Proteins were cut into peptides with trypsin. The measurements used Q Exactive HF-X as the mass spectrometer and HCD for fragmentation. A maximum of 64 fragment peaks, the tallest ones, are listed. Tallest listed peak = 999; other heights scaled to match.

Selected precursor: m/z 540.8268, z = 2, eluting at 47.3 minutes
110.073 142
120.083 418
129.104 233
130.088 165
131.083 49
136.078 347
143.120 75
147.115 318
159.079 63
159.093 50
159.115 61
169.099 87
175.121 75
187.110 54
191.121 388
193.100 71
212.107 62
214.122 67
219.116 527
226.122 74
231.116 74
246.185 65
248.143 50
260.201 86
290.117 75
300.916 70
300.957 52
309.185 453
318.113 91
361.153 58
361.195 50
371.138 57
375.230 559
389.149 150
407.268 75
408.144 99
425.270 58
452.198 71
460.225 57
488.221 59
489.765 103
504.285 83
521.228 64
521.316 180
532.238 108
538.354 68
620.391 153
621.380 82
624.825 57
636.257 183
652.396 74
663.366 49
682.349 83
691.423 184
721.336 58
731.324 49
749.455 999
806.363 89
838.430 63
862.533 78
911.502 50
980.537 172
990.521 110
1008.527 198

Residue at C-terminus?
R (arginine).

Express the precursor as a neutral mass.
Mass (neutral) 1079.639 Da, computed as (m/z − 1.00728) × 2.

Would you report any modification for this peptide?
No modifications to list.

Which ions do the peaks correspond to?
749.46 (y6) | 375.23 (y6²⁺) | 219.12 (b2) | 120.08 (imm(F)) | 191.12 (a2) | 110.07 (imm(H)) | 862.53 (y7) | 175.12 (y1) | 652.40 (y5) | 538.35 (y4) | 425.27 (y3)

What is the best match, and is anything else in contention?
AFIPNIHIR, very strong